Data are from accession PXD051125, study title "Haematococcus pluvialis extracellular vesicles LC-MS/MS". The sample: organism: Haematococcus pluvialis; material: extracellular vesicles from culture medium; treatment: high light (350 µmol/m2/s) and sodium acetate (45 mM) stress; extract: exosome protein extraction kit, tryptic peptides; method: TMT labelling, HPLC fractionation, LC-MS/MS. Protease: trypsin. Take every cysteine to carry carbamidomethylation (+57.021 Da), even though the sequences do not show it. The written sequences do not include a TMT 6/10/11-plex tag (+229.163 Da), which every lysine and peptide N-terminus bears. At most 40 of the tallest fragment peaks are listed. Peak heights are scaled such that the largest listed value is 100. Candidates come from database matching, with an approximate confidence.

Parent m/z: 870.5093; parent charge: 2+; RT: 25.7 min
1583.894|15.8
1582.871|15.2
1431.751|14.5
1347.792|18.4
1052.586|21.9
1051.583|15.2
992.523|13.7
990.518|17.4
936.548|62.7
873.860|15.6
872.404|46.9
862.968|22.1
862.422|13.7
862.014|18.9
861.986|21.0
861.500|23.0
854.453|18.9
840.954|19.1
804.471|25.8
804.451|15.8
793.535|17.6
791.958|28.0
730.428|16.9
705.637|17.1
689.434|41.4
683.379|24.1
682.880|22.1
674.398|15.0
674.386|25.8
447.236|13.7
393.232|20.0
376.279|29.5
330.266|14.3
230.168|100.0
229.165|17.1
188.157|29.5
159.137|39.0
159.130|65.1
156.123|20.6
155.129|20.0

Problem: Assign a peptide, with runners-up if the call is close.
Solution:
  YKADDEALK 90%

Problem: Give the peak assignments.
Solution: 230.168 [tag ion] | 376.279 [y1] | 393.232 [b1] | 674.398 [y8^2] | 682.880 [b8^2] | 683.379 [b8^2 iso1] | 689.434 [y4] | 793.535 [a3] | 804.471 [y5] | 861.500 [parent-H2O^2] | 861.986 [parent-NH3^2] | 936.548 [b4] | 990.518 [y7] | 1051.583 [b5] | 1347.792 [y8]

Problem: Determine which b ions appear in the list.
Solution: b1, b4, b5 and b8.

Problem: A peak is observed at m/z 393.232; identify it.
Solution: m/z 393.232 is due to b1, that is, the first residue (Y), charge 1+.